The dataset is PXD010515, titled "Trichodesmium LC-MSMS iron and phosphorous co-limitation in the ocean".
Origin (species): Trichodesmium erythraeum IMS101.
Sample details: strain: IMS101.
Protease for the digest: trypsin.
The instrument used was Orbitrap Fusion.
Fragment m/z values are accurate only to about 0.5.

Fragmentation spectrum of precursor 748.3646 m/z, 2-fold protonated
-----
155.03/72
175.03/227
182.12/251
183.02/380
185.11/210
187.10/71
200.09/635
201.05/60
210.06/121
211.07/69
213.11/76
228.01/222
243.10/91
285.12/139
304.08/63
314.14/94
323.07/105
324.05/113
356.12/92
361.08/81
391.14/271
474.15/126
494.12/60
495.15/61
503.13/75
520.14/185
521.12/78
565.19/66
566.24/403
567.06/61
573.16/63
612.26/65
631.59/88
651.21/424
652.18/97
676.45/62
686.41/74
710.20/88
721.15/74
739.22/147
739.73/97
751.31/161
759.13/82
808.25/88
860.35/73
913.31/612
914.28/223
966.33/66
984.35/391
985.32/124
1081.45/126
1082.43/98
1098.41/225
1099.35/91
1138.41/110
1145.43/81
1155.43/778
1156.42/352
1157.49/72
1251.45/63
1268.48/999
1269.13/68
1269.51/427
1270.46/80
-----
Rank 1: QVLGNAYVMESER
Estimated probability: 0.99
Calculated mass: 1494.7137 Da; Share of listed intensity explained: 68%; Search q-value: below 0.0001; Protein match: Phycobilisome linker polypeptide (Tery_4104, Q10XB2); Organism: Trichodesmium erythraeum
Ion assignments: 175.03 y1, 200.09 a2, 210.06 b2-H2O, 228.01 b2, 304.08 y2, 323.07 b3-H2O, 324.05 b3-NH3, 391.14 y3, 494.12 b5-H2O, 495.15 b5-NH3, 503.13 y4-NH3, 520.14 y4, 521.12 y4 isotope, 565.19 b6-H2O, 566.24 b6-NH3, 567.06 b6-NH3 isotope, 651.21 y5, 652.18 y5 isotope, 739.22 precursor-H2O(2+), 913.31 y7, 914.28 y7 isotope, 966.33 y8-H2O, 984.35 y8, 985.32 y8 isotope, 1081.45 y9-NH3, 1082.43 y9-NH3 isotope, 1098.41 y9, 1099.35 y9 isotope, 1138.41 y10-NH3, 1155.43 y10, 1156.42 y10 isotope, 1251.45 y11-NH3, 1268.48 y11